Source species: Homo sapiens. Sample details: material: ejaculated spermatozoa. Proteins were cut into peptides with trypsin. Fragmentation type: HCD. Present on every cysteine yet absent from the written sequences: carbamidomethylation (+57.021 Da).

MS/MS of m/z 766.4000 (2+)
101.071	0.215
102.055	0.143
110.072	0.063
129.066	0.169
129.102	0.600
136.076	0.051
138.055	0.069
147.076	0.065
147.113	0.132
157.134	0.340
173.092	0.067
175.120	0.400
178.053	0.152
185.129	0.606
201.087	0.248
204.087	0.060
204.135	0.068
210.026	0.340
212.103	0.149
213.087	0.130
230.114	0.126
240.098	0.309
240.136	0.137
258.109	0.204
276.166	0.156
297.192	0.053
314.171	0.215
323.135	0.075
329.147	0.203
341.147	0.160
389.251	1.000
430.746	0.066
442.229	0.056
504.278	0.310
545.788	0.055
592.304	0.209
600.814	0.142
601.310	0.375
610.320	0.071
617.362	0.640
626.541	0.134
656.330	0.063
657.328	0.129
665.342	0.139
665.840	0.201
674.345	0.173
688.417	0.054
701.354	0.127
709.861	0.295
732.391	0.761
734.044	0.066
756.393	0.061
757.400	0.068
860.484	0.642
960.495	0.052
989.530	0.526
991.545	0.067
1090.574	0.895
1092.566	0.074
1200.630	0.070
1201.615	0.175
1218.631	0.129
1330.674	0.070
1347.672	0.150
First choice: IAEQTEKDIDLTR, 99%
Mods: none; Formula: C64H110N18O25; Cleavages seen: 12 of 12; Protein match: Dynein axonemal heavy chain 1 (DNAH1, Q9P2D7); Residues: 3431-3443; Taxon: Homo sapiens; Neutral mass: 1530.785 Da
Assignments: 101.07 Q immonium; 102.06 E immonium; 157.13 a2; 173.09 int AE-CO; 175.12 y1; 185.13 b2; 201.09 int AE; 212.10 int QT-H2O; 230.11 int QT; 240.10 int EQ-H2O; 258.11 int EQ; 276.17 y2; 314.17 b3; 329.15 int AEQ; 389.25 y3; 430.75 y7++; 442.23 b4; 504.28 y4; 545.79 y9++; 600.81 y10-H2O++; 601.31 y10-NH3++; 617.36 y5; 665.34 y11-H2O++; 665.84 y11-H2O++ 13C; 674.35 y11++; 701.35 y12-NH3++; 709.86 y12++; 732.39 y6; 757.40 precursor-H2O++; 860.48 y7; 989.53 y8; 1090.57 y9; 1200.63 y10-H2O; 1201.62 y10-NH3; 1218.63 y10; 1347.67 y11